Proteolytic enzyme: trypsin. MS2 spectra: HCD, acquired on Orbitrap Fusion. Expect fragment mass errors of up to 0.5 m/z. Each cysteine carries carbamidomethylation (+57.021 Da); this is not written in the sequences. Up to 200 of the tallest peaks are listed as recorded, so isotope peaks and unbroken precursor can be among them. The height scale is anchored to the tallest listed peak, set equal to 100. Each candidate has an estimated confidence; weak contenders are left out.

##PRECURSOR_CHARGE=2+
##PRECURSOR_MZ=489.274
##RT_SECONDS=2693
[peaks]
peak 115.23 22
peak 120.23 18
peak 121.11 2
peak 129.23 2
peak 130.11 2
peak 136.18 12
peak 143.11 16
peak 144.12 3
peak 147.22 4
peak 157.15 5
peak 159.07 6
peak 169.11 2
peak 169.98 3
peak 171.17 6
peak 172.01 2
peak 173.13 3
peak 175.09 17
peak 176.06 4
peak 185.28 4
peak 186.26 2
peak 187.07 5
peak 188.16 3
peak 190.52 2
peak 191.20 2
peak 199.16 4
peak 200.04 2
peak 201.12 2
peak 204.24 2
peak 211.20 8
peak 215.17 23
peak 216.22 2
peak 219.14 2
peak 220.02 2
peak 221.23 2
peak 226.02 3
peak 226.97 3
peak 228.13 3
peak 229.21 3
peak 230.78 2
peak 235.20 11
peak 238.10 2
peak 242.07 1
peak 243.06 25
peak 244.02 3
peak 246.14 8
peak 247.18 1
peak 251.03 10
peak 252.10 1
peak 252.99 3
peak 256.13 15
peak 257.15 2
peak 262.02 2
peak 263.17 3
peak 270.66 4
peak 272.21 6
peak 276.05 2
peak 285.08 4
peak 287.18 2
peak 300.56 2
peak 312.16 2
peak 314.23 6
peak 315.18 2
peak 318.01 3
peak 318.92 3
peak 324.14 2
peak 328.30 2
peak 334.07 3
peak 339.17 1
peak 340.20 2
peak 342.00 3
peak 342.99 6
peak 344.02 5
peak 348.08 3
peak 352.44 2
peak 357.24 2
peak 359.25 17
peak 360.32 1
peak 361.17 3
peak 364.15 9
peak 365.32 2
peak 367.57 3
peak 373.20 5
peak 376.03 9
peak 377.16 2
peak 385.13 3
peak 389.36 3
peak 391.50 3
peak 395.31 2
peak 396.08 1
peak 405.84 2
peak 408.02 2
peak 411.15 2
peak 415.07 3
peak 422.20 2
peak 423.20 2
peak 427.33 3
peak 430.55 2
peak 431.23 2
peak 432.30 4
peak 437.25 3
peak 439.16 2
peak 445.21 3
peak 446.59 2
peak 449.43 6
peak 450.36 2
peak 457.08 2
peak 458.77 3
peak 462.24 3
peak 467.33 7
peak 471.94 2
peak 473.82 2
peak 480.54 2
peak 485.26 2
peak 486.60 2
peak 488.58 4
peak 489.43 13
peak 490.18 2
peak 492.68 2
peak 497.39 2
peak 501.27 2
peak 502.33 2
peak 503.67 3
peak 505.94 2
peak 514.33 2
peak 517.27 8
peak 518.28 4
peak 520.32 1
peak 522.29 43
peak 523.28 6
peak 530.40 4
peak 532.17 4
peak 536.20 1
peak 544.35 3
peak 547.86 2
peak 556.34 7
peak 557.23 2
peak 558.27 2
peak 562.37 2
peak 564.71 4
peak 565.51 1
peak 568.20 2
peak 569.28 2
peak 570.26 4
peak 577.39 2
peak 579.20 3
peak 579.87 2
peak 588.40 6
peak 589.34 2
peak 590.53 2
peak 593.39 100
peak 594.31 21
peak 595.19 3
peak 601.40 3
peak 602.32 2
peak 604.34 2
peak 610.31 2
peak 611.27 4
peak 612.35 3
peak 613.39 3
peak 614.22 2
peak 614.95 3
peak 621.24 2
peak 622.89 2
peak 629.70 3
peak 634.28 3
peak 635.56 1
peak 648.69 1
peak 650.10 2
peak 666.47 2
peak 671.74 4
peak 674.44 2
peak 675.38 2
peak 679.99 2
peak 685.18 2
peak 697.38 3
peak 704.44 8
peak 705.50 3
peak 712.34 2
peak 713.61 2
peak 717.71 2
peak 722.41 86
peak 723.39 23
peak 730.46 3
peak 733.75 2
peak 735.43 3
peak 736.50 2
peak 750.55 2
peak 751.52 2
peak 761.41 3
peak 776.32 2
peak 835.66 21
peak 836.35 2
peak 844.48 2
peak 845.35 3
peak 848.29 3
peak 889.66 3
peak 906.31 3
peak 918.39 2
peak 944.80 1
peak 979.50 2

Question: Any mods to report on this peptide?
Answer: No, none.

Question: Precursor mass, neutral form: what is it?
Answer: The value is 976.533 Da, the product of (m/z − 1.00728) and 2.

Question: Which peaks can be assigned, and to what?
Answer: 175.09 (y1), 246.14 (y2), 359.25 (y3), 522.29 (y4), 593.39 (y5), 722.41 (y6), 835.66 (y7), 143.11 (b2), 256.13 (b3), 385.13 (b4), 157.15 (y1-H2O), 115.23 (a2), 704.44 (a7 or y6-H2O), 136.18 (Y immonium), 360.32 (y3 M+1), 523.28 (y4 M+1), 594.31 (y5 M+1), 723.39 (y6 M+1)

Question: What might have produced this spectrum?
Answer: AAIEAYIAR
Estimated confidence: confident

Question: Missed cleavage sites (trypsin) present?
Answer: Missed sites: 0.

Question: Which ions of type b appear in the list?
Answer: b2, b3 and b4.

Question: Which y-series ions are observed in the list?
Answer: y1, y2, y3, y4, y5, y6 and y7.

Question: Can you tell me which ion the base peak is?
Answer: m/z 593.39 is labelled y5, which refers to the last 5 residues (AYIAR), charge 1+.